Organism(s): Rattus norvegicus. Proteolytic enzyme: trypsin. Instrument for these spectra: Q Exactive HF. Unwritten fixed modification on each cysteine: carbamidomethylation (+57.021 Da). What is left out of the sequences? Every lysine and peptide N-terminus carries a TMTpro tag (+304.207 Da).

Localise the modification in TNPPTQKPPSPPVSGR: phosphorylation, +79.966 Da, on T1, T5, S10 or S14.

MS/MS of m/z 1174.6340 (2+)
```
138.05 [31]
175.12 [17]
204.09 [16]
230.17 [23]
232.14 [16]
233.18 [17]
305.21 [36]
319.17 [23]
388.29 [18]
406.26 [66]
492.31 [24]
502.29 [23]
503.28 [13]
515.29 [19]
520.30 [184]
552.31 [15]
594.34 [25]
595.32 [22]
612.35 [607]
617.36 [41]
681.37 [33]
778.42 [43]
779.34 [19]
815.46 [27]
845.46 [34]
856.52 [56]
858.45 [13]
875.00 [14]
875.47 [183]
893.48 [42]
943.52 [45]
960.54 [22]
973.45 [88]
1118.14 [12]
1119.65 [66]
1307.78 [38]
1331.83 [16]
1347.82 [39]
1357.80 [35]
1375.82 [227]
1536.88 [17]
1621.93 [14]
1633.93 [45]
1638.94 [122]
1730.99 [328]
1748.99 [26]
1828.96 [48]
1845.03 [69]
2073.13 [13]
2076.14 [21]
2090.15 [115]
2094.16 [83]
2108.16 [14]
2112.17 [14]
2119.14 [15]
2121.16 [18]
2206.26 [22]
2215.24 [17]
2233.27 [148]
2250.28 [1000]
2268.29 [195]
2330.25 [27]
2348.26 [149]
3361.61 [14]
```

Take y3 at 319.17, y5 at 515.29 and y6 at 612.35: this evidence fits S10 and not S14. The site that agrees with b6 at 943.52, y9 at 973.45 and b7 at 1375.82 is S10 and not T5. Checked against b2 at 520.30, y9 at 973.45 and b7 at 1375.82: S10 fits, no fit for T1. The peptide is TNPPTQKPPS[+79.9663]PPVSGR; the site is S10.

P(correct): 99%
Fragment matches:
175.12,y1
232.14,y2
305.21,intact tag
319.17,y3
406.26,b1
492.31,a2
502.29,b2-H2O
503.28,b2-NH3
515.29,y5
520.30,b2
594.34,y6-H2O
595.32,y6-NH3
612.35,y6
617.36,b3
681.37,y7-H3PO4
778.42,y8-H3PO4
779.34,y7
815.46,b5
856.52,internal-PPTQK
875.47,y9-H3PO4
943.52,b6
973.45,y9
1307.78,y10-H3PO4
1347.82,a7
1357.80,b7-H2O
1375.82,b7
1536.88,y12-H3PO4
1633.93,y13-H3PO4
1638.94,b10-H3PO4
1730.99,y14-H3PO4
1828.96,y14
1845.03,y15-H3PO4
2348.26,precursor